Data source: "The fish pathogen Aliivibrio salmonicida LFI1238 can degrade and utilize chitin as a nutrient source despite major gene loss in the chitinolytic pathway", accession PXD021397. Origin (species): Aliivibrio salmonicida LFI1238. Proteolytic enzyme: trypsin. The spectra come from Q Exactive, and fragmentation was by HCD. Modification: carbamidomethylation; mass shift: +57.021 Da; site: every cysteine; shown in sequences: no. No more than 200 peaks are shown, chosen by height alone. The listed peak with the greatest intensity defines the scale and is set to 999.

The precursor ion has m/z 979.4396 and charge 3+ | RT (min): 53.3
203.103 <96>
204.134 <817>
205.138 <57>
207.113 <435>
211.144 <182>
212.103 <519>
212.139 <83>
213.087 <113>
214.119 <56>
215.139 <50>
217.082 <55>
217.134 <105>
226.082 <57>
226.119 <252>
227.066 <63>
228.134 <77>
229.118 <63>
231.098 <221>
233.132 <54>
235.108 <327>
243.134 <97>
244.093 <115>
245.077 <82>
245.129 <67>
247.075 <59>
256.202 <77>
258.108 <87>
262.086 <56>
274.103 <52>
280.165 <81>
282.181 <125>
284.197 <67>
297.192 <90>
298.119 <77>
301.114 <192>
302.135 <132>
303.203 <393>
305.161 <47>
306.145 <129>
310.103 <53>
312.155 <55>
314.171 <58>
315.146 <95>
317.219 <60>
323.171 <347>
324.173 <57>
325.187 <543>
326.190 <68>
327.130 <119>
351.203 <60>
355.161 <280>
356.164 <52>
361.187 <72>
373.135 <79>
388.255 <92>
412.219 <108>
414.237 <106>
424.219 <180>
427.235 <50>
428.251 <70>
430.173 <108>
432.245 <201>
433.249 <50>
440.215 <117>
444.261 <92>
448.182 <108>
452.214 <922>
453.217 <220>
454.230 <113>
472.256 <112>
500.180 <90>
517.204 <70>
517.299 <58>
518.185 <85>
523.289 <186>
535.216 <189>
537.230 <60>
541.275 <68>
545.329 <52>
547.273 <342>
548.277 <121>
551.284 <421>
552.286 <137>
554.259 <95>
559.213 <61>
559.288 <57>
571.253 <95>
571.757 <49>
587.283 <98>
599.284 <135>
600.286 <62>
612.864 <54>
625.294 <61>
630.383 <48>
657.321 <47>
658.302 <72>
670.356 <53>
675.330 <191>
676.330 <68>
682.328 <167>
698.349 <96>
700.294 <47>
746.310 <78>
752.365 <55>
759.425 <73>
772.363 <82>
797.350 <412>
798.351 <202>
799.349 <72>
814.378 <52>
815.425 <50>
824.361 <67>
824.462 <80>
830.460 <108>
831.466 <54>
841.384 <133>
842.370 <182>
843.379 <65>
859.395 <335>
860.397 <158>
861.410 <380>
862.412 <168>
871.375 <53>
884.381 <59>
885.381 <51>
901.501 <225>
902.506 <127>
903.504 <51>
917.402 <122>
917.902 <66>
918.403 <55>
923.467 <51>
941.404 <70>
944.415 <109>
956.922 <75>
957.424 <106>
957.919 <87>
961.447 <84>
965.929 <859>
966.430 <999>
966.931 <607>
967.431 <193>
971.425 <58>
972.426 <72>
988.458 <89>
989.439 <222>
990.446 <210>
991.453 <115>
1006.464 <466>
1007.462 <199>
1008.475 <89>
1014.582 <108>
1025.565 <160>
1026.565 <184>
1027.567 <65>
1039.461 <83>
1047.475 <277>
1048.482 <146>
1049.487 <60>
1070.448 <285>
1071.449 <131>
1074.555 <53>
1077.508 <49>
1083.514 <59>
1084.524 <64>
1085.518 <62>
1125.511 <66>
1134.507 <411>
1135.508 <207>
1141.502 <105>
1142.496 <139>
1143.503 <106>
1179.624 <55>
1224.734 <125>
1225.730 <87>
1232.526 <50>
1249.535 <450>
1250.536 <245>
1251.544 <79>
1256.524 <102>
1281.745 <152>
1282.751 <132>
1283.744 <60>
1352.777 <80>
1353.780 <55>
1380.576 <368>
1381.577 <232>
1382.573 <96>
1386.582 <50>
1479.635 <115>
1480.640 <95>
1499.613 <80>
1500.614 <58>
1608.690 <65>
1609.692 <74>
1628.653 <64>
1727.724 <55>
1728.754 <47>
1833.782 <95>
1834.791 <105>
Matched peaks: 204.134 y2, 303.203 y3, 432.245 y4, 547.273 y5, 675.330 y6, 861.410 y7, 1047.475 y9, 1134.507 y10, 1249.535 y11, 1380.576 y12, 1479.635 y13, 1608.690 y14, 1833.782 y16, 917.402 y16^2, 965.929 y17^2, 1039.461 y18^2, 235.108 b2, 306.145 b3, 535.216 b5, 746.310 b7, 859.395 b8, 1006.464 b9, 414.237 y4-H2O, 657.321 y6-H2O, 658.302 y6-NH3, 956.922 y17-H2O^2, 957.424 y17-NH3^2, 517.204 b5-H2O, 518.185 b5-NH3, 841.384 b8-H2O, 842.370 b8-NH3, 988.458 b9-H2O, 989.439 b9-NH3, 207.113 a2, 212.103 int PN, 213.087 int DP, 217.082 int DE-CO, 217.134 int FP-CO, 226.119 int PQ, 227.066 int DE-H2O, 228.134 int NI, 229.118 int EV, 244.093 int QD, 245.077 int DE, 245.129 int FP, 247.075 int MD, 258.108 int QE, 274.103 int SGE, 301.114 int AND, 315.146 int WQ, 323.171 int PPQ, 325.187 int PNI, 327.130 int NDP, 355.161 int PQE, 373.135 int QDE, 430.173 int WQD, 440.215 int DPNI, 448.182 int FAND, 452.214 int PPQE, 454.230 int PQEV, 472.256 int PNIF, 551.284 int PPQEV, 559.213 int EWQD, 700.294 int PQEVMD, 205.138 y2 13C, 324.173 int PPQ 13C, 326.190 int PNI 13C, 356.164 int PQE 13C, 433.249 y4 13C, 453.217 int PPQE 13C, 548.277 y5 13C, 552.286 int PPQEV 13C, 843.379 b8-NH3 13C, 860.397 b8 13C, 862.412 y7 13C, 917.902 y16^2 13C, 918.403 y16^2 13C2, 957.919 y17-NH3^2 13C, 966.430 y17^2 13C, 966.931 y17^2 13C2, 967.431 y17^2 13C3, 990.446 b9-NH3 13C, 991.453 b9-NH3 13C2, 1007.462 b9 13C, 1008.475 b9 13C2, 1048.482 y9 13C, 1049.487 y9 13C2, 1135.508 y10 13C, 1250.536 y11 13C, 1251.544 y11 13C2, 1381.577 y12 13C, 1382.573 y12 13C2, 1480.640 y13 13C, 1609.692 y14 13C, 1834.791 y16 13C
Suggested sequence: SFANDPNIFPPQEVMDSGEWQDEVGK - 0.99
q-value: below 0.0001 | Precursor neutral mass: 2935.297 Da
Probably co-isolated: TEAFLNETLTWECIAQPLTSHEITK (3+), giving 231.098 b2, 302.135 b3, 676.330 b6, 815.425 y7, 1025.565 y9